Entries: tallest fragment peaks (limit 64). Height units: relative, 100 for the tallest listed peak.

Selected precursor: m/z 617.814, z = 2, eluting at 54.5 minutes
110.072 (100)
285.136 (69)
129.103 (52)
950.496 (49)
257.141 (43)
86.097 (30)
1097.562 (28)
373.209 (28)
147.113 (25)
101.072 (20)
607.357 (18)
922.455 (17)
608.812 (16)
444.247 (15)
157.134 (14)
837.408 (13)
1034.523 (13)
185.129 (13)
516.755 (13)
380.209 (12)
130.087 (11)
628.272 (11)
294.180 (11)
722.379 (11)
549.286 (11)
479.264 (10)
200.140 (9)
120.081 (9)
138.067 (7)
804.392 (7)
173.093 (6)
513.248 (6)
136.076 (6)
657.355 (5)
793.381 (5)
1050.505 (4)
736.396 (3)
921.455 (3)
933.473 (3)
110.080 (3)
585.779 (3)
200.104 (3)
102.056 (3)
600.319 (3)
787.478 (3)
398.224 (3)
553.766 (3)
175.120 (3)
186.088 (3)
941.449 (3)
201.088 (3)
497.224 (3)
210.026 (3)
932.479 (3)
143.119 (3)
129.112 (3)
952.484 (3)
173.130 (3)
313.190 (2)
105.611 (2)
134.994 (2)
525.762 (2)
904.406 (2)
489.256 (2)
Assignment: HFLDDKGQFK (prob. 0.99)
Matched intensity: 72%
Cleavages seen: 8 of 9
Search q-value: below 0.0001
Order not shown by the fragments: G7-Q8
Annotation:
86.097: imm L/I
101.072: imm Q
110.072: imm H
120.081: imm F
129.103: y1-H2O+
130.087: y1-NH3+
147.113: y1+
186.088: int(GQ)
257.141: a2+
285.136: b2+
294.180: y2+
380.209: b3-H2O+
398.224: b3+
479.264: y4+
513.248: b4+
549.286: y9++
607.357: y5+
608.812: parent-H2O++
628.272: b5+
722.379: y6+
837.408: y7+
932.479: y8-H2O+
933.473: y8-NH3+
941.449: b8+
950.496: y8+
1097.562: y9+

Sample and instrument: The sample comes from Mus musculus. The sample: material: primary hepatocytes; genotype: liver-specific Cluh knockout. The protein sample was treated with trypsin for digestion. The measurements used Q Exactive as the mass spectrometer and HCD for fragmentation.